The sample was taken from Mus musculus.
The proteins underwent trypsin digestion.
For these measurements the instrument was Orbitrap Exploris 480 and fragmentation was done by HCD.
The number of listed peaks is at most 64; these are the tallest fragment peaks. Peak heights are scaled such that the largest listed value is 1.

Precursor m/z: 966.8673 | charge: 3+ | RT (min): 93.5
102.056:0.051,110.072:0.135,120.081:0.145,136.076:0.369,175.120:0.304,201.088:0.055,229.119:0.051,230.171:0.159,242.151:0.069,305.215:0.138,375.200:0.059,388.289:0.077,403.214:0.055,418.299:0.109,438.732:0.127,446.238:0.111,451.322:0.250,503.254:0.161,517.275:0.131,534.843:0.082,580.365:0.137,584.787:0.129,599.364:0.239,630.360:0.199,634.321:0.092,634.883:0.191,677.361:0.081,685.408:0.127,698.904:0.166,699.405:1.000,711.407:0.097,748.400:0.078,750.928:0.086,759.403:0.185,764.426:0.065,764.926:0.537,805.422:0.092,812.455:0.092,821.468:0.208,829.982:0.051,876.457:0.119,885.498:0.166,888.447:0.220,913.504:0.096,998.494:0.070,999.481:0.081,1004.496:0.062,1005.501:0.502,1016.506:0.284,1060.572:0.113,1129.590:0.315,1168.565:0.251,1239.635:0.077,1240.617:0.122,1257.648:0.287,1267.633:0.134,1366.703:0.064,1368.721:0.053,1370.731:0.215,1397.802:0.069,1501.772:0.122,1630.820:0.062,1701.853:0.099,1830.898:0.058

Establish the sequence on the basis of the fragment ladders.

With a charge of 3+, the precursor at m/z 966.8673 amounts to 2897.580 Da as a neutral molecule.

y series (read from the C-terminus; start 19.018, water plus a proton):
y1 175.120: +156.102 = R
y3 375.200: +200.080 = maybe A + E, or C + P; order not shown
y4 446.238: +71.038 = A
y5 517.275: +71.037 = A
y6 630.360: +113.085 = L/I
y7 759.403: +129.043 = E
y8 888.447: +129.044 = E
y9 1016.506: +128.059 = Q
y10 1129.590: +113.084 = L/I
y11 1257.648: +128.058 = Q
y12 1370.731: +113.083 = L/I
y13 1501.772: +131.041 = M
y14 1630.820: +129.048 = E
y15 1701.853: +71.033 = A
y16 1830.898: +129.045 = E
End of the y ladder to MH+: 1067.69 = unidentified residues

b series, read from the N-terminus, starting from a proton (1.007):
b1 418.299: +417.292 = L/I with the terminal +304.21
b ion 1397.802: +979.503 = unidentified residues

Across the two ladders, b 418.299 to the complement of y 1830.898: 650.40 = unidentified residues

What the steps support is [+304.2071]-L<650.40>EAEMLQLQEELAA<200.080>R; they leave the rest open. Leu and Ile weigh the same, so both are written L.

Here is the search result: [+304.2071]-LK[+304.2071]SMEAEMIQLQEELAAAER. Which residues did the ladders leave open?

650.40 = K[+304.2071]SM (calculated 650.375)
200.080 = AE (calculated 200.080)
Peptide mass: 2897.549 Da (calculated).

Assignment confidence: 0.99
Assignments: {"102.06": "Imm-E", "175.12": "y1", "201.09": "int EA", "242.15": "int IQ", "305.22": "tag ion", "375.20": "y3", "418.30": "b1", "446.24": "y4", "517.28": "y5", "534.84": "b4++", "599.36": "b5++", "630.36": "y6", "634.88": "b6++", "677.36": "y12-NH3++", "699.41": "b7++", "759.40": "y7", "764.93": "b8++", "812.46": "b9-H2O++", "821.47": "b9++", "885.50": "b10++", "888.45": "y8", "998.49": "y9-H2O", "999.48": "y9-NH3", "1016.51": "y9", "1129.59": "y10", "1239.64": "y11-H2O", "1240.62": "y11-NH3", "1257.65": "y11", "1370.73": "y12", "1397.80": "b7", "1501.77": "y13", "1630.82": "y14", "1701.85": "y15", "1830.90": "y16"}